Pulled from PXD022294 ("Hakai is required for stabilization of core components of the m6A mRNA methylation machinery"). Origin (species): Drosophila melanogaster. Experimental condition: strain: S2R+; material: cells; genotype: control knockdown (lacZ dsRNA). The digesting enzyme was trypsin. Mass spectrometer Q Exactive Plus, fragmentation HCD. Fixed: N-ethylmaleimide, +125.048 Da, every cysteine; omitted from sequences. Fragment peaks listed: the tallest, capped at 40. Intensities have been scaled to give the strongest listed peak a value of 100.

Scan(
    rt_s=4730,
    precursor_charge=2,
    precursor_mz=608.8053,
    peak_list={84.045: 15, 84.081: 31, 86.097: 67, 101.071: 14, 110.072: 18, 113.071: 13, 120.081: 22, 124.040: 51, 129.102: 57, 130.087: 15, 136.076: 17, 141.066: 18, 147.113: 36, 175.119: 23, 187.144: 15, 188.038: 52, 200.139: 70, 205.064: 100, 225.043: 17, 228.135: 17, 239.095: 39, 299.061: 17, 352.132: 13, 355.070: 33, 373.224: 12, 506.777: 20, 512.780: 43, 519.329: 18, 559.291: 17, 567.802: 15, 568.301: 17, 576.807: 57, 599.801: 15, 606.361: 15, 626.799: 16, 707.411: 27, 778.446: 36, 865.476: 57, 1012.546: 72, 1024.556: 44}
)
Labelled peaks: imm(K-NH3) 84.081, imm(F) 120.081, y1-H2O 129.102, y1-NH3 130.087, b2-CH4SO 141.066, y1 147.113, b2 205.064, b3 352.132, internal PFK 373.224, y9^2 506.777, y4 519.329, prec-CH4SO^2 576.807, prec-H2O^2 599.801, y5 606.361, y6 707.411, y7 778.446, y8 865.476, y9 1012.546
Likeliest peptide: GM(+15.99)FSATSPFKK - 0.99
Modifications: oxidation on M2; Monoisotopic mass: 1215.5958 Da; Explained intensity: 50%; Bonds covered: 7 of 10; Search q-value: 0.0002; Protein: phosphatidylinositol 3-kinase (Pi3K92E, H1ZY88); Protein positions: 884-894; Measured neutral mass: 1215.596 Da; Residues whose order the peaks leave open: G1-M2, P8-K10